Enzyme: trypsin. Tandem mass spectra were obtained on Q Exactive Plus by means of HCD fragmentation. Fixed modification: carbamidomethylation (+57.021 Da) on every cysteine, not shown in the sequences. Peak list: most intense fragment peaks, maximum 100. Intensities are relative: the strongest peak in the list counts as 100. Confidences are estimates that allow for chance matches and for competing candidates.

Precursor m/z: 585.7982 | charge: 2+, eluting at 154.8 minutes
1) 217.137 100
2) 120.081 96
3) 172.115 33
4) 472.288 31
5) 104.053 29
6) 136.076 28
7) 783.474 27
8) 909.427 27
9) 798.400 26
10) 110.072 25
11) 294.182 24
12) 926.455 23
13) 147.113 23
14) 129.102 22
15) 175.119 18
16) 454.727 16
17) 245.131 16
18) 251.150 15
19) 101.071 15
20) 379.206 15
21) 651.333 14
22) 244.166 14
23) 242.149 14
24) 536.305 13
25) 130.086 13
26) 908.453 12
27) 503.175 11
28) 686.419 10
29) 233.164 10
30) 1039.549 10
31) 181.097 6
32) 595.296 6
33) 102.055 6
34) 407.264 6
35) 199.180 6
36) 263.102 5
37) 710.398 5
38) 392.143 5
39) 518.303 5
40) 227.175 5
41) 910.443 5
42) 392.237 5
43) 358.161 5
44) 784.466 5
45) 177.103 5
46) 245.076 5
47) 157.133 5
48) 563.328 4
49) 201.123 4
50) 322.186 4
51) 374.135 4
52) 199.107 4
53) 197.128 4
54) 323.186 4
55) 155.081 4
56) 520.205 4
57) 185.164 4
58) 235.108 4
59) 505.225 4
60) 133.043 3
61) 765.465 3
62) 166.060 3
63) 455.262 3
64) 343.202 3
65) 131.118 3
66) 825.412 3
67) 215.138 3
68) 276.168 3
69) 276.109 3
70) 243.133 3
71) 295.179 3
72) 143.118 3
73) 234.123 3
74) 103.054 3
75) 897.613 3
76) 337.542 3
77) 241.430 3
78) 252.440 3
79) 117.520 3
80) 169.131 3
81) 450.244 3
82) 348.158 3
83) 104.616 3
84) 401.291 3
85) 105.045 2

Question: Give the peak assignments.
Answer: a2 at 217.137 | imm F at 120.081 | imm M at 104.053 | y7-NH3 at 909.427 | y6 at 798.400 | y2 at 294.182 | y7 at 926.455 | y1 at 147.113 | y1-H2O at 129.102 | y7-H2O++ at 454.727 | b2 at 245.131 | imm Q at 101.071 | y5 at 651.333 | internal LQ at 242.149 | y4 at 536.305 | y1-NH3 at 130.086 | y7-H2O at 908.453 | y8 at 1039.549 | imm E at 102.055 | y3 at 407.264 | internal FD at 263.102 | internal FDE at 392.143 | internal DEL at 358.161 | internal DE at 245.076 | internal FDE-H2O at 374.135 | internal QFDE at 520.205 | internal FD-CO at 235.108 | internal FDEL at 505.225 | internal EL-CO at 215.138 | y2-H2O at 276.168 | internal EL at 243.133

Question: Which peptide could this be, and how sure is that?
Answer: MLQFDELFK, high

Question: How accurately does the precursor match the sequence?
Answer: That is an error of +2.4 ppm, since the calculated m/z is 585.7968.

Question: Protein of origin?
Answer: Alpha-N-acetylgalactosaminide alpha-2,6-sialyltransferase 5 (ST6GALNAC5, Q9BVH7), residues 209 to 217.